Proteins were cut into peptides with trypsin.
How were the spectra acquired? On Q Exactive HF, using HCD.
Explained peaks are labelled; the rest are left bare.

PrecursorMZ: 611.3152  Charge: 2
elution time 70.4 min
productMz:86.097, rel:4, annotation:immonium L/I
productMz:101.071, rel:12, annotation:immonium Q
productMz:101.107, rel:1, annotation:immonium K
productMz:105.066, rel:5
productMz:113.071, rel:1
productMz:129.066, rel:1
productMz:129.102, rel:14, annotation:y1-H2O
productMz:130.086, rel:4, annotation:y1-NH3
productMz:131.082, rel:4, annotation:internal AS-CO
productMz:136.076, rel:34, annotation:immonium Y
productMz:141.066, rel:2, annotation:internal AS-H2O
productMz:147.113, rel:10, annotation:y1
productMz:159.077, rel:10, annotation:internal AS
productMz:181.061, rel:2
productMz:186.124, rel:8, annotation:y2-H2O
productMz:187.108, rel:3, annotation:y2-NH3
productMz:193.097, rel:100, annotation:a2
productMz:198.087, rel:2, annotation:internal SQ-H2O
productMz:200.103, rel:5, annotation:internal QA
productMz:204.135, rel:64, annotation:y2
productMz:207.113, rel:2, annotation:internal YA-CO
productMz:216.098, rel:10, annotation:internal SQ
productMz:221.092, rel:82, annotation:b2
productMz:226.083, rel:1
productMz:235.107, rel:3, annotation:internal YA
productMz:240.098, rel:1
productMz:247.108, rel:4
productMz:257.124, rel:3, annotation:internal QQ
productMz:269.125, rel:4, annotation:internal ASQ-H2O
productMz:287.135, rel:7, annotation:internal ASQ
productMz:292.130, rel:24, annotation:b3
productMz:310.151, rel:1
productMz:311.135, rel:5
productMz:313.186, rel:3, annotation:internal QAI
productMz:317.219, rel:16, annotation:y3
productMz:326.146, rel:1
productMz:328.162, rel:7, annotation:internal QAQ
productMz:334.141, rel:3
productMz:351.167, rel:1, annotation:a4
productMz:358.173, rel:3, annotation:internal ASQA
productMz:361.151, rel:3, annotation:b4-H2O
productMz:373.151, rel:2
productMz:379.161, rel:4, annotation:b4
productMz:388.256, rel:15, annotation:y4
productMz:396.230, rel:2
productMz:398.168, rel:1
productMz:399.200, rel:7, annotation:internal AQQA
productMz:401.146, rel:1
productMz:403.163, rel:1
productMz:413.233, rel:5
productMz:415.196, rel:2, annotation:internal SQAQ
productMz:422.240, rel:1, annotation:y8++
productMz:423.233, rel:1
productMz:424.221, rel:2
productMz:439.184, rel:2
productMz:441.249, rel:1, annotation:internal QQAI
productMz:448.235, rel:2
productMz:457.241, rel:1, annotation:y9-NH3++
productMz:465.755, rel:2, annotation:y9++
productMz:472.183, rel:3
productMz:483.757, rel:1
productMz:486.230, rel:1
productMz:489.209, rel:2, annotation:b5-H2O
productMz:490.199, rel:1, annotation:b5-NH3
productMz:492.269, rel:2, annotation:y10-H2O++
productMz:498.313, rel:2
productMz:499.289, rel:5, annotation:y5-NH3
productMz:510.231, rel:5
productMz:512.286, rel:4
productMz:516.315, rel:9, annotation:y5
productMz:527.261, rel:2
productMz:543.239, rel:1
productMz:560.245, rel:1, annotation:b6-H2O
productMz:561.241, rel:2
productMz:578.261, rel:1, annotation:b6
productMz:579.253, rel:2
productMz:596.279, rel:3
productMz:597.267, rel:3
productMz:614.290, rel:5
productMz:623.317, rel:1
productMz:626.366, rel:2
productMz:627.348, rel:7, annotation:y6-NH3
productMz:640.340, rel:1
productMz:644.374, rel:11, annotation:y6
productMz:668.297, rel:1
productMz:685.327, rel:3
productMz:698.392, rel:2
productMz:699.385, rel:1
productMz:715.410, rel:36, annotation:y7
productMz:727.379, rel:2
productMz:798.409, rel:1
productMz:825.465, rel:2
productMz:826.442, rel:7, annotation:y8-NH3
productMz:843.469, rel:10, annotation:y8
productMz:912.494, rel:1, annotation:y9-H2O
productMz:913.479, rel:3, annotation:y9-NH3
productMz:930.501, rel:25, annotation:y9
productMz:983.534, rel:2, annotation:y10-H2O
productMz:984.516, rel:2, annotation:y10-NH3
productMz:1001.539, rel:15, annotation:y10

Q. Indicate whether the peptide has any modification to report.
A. The answer is no.

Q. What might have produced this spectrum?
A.
1) GYASQAQQAIGK: 0.99